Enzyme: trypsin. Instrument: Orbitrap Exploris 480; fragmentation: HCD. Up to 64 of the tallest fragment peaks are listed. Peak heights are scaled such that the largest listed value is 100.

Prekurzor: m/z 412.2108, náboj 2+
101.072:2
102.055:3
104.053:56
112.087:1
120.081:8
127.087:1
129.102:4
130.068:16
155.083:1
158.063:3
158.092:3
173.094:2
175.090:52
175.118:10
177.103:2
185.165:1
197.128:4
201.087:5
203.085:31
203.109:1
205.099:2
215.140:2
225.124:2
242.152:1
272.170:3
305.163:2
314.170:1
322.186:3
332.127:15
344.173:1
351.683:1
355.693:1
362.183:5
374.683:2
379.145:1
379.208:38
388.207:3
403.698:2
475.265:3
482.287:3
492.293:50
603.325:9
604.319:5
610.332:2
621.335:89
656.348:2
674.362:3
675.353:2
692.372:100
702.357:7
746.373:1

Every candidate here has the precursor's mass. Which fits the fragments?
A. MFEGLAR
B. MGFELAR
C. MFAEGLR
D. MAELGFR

Answer D: MAELGFR.

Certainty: very high, 99%
Fragment assignments: {"y1": 175.12, "y2": 322.19, "y3": 379.21, "y4": 492.29, "y5": 621.34, "y6": 692.37, "b2": 203.09, "b3": 332.13, "y1-NH3": 158.09, "y2-NH3": 305.16, "y3-NH3": 362.18, "y4-NH3": 475.27, "y5-H2O": 603.33, "y6-H2O": 674.36, "a2": 175.09, "p-NH3^2": 403.70, "internal AE-CO": 173.09, "internal GF-CO": 177.10, "internal AE": 201.09, "internal GF": 205.10, "internal AEL": 314.17, "imm E": 102.06, "imm M": 104.05, "imm R-NH3": 112.09, "imm F": 120.08}